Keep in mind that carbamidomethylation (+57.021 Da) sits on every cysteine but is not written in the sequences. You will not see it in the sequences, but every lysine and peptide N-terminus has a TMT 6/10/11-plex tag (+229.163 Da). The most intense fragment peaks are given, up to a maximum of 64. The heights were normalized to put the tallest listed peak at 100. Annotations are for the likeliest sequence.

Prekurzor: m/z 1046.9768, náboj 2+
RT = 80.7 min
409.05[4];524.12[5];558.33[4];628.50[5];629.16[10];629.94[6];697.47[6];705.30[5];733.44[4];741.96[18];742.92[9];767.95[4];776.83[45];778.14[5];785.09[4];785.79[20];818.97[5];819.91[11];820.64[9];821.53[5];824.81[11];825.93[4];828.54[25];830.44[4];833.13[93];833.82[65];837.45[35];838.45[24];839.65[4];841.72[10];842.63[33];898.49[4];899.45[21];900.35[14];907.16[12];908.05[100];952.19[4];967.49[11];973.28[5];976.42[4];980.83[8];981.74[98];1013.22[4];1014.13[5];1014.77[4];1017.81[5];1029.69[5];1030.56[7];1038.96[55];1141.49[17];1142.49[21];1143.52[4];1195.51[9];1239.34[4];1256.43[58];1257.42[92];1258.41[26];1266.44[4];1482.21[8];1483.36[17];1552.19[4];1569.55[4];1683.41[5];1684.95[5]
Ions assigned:
524.12 y4
629.16 b9++
697.47 b4
741.96 b11++
828.54 b5
837.45 y7
838.45 y7 13C
899.45 b6
900.35 b6 13C
1038.96 parent-NH3++
1141.49 b8
1256.43 b9
1569.55 b12
Candidate: HMAQMANQDPESIMFN - 0.99
Modifications: only the fixed ones
Error: +0.5 ppm
Share of listed intensity explained: 26%
Bond coverage: 7 of 15
Neutral mass: 2091.939 Da
Residues whose order the peaks leave open: H1-Q4, N7-Q8, P10-E11, I13-N16

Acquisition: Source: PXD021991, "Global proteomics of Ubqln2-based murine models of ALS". Species in the dataset: Homo sapiens and Mus musculus. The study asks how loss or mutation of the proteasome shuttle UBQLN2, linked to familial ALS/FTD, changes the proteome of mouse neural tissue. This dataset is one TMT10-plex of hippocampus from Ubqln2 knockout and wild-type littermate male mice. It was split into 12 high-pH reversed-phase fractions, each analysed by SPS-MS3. The sample: material: hippocampus; tmt channels: Ubqln2 knockout and wild type littermates mixed; method: TMT10-plex SPS-MS3, Orbitrap Fusion; fraction: 2. Protein cleavage by trypsin. Acquired with CID fragmentation. Fragments were measured at unit resolution, so match them within 0.5 m/z.